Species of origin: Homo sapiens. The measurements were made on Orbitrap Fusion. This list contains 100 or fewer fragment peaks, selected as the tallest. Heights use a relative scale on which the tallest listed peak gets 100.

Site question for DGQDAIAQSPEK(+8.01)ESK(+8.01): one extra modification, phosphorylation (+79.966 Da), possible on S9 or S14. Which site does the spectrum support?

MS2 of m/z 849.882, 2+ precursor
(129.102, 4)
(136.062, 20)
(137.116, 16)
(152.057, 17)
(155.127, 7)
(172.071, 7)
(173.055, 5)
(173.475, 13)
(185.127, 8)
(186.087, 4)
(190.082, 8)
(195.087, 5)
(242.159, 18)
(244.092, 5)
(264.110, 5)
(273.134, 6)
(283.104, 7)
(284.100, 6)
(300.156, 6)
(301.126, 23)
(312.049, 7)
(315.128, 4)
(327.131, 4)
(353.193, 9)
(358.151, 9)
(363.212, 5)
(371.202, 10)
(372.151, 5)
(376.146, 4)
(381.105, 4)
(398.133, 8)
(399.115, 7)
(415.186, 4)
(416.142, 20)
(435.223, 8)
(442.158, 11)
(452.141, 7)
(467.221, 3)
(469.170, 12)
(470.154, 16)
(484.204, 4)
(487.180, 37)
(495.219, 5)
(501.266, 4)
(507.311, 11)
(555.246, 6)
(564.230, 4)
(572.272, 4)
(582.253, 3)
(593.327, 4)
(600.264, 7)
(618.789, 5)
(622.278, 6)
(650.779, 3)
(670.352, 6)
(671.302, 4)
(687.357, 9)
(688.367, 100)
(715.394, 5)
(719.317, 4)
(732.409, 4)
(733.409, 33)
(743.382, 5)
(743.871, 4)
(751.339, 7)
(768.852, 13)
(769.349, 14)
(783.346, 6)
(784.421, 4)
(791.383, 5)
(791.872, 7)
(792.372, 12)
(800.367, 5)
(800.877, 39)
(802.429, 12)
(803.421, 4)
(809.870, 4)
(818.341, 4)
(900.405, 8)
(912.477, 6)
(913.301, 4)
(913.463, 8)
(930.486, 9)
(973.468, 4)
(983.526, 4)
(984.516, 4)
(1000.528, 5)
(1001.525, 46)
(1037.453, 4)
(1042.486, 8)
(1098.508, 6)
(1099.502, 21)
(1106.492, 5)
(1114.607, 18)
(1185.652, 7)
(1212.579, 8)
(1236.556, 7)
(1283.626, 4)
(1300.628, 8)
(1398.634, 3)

With the modification at S9, the peptide reads DGQDAIAQS(+79.97)PEK(+8.01)ESK(+8.01). Compatible with y2 at 242.159, y4 at 507.311 and y6 at 733.409: S9. Not compatible: S14.

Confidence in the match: confident, 99%
Marked peaks: y1 155.127; y2 242.159; y3 371.202; y4 507.311; y6 733.409; y7 900.405; y9 1099.502; y10 1212.579; y11 1283.626; y14^2+ 792.372; b2 173.055; b4 416.142; b5 487.180; b6 600.264; b7 671.302; y1-18 137.116; y3-18 353.193; y6-18 715.394; y7-98 802.429; y8-98 930.486; y9-98 1001.525; y9-98^2+ 501.266; y10-98 1114.607; y11-98 1185.652; y11-98^2+ 593.327; y14-98^2+ 743.382; b3-18 283.104; b4-18 398.133; b4-17 399.115; b5-18 469.170; b5-17 470.154; b6-18 582.253; a6 572.272; int AI 185.127; int GQ 186.087; int QD 244.092; int DAI 300.156; int QDA 315.128; int PEK(+8.01) 363.212; int GQDA 372.151; y7-98 isotope 803.421